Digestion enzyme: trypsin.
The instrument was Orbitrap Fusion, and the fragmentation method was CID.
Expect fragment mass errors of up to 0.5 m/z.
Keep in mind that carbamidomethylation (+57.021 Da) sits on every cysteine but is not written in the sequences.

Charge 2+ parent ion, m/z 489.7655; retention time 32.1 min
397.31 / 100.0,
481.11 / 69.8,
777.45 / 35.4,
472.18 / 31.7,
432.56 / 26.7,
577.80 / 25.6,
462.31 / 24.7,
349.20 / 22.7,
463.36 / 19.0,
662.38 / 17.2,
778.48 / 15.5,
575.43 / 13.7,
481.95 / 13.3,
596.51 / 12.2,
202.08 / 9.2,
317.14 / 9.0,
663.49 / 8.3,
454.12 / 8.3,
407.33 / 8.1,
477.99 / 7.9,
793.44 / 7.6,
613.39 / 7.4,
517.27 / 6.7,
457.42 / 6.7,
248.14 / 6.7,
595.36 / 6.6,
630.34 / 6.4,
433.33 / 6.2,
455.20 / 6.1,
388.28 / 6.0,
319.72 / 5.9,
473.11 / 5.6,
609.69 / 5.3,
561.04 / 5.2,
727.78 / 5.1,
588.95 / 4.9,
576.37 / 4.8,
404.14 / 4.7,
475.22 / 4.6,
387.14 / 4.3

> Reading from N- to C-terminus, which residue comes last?
K (lysine).

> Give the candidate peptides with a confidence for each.
SNDSLLTTK
Conf.: firm

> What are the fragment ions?
b2: 202.08
y2: 248.14
b3: 317.14
y3: 349.20
b4-NH3: 387.14
b4: 404.14
y4: 462.31
precursor-H2O^2+: 481.11
b5: 517.27
y5: 575.43
y5 isotope: 576.37
b6-NH3: 613.39
b6: 630.34
y6: 662.38
y6 isotope: 663.49
y7: 777.45
y7 isotope: 778.48

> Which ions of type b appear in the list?
b2, b3, b4, b5 and b6.

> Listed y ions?
y2, y3, y4, y5, y6 and y7.

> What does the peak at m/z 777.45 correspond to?
m/z 777.45 corresponds to y7, i.e. the last 7 residues (DSLLTTK), charge 1+.